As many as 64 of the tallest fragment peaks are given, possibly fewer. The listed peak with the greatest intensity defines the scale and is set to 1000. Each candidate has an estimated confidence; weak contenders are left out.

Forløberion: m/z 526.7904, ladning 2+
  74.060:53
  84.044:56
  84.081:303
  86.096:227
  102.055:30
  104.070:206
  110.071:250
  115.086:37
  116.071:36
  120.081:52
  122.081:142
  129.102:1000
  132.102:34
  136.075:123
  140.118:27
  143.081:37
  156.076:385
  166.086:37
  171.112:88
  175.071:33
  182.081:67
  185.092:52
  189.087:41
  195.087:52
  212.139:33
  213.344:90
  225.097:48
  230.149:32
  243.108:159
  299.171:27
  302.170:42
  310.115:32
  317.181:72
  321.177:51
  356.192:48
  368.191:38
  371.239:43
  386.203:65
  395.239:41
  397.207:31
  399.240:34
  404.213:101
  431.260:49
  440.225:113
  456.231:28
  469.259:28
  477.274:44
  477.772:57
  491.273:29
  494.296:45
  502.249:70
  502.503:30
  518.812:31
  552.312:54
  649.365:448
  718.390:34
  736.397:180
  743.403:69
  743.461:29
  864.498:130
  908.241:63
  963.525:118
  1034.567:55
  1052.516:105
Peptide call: STKSPPVLSH, probability 0.99
Modified residues: none
Mass error: +0.0 ppm
Backbone bonds with an ion: 7 of 9
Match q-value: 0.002
Protein: Translocating chain-associated membrane protein 1 (TRAM1, Q15629)
Protein positions: 7-16
Order not fixed by the main ion series: S1-T2, P6-V7
Peak identities: y6 at 649.365; y1 at 156.076; Imm-K-NH3 at 84.081; Imm-H at 110.071; Imm-L/I at 86.096; y7 at 736.397; y2 at 243.108; y8 at 864.498; b4 at 404.213; b3 at 317.181; b4-H2O at 386.203; y5 at 552.312; Imm-T at 74.060; y2-H2O at 225.097; y3 at 356.192; int PPVLS at 494.296; b2 at 189.087; y7-H2O at 718.390; b3-H2O at 299.171

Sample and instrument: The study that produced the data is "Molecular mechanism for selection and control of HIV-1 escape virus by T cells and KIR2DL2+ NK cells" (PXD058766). Organisms in this study: Homo sapiens and Human immunodeficiency virus 1. Sample conditions: strain: CD4.221-C*12:02; material: B lymphoblastoid cells; treatment: HIV-1 NL4-3 infection; genotype: virus wild type; time: 3 days post infection; extract: HLA class I peptides (W6/32 immunoprecipitation); fraction: even fraction pool. The spectra come from peptides that were not subjected to protease digestion. Measured on Q Exactive HF.